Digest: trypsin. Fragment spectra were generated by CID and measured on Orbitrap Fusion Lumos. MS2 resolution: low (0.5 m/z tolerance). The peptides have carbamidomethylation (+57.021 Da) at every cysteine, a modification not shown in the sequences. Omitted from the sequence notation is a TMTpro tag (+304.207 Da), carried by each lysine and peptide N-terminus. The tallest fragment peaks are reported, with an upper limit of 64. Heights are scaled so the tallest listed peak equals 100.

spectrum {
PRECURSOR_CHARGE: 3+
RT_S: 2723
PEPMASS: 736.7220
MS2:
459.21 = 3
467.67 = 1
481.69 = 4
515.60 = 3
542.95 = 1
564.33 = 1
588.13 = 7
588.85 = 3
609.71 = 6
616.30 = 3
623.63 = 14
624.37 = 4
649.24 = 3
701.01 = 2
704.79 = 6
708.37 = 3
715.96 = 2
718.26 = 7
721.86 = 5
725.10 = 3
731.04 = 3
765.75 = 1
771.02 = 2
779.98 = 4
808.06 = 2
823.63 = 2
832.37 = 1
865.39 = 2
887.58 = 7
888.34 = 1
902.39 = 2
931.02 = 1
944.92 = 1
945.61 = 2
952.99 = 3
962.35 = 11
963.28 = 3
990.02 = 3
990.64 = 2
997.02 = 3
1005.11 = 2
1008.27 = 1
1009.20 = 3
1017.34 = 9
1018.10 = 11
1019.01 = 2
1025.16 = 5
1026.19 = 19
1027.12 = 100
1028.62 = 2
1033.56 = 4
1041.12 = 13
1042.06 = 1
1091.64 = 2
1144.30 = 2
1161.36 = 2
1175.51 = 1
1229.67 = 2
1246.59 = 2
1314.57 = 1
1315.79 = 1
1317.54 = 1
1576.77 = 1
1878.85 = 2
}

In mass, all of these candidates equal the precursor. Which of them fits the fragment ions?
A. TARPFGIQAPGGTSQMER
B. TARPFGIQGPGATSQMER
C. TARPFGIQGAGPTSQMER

A
Number of matched b and y ions: 18 for A, 11 for B and 11 for C.

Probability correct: 0.99
What each peak is: 459.21 (b2-H2O) | 481.69 (y9²⁺) | 616.30 (b3-NH3) | 623.63 (b9²⁺) | 865.39 (y8) | 887.58 (b15²⁺) | 952.99 (b16²⁺) | 962.35 (y9) | 963.28 (y9 13C) | 1017.34 (b17²⁺) | 1033.56 (y10) | 1229.67 (b9-NH3) | 1246.59 (b9)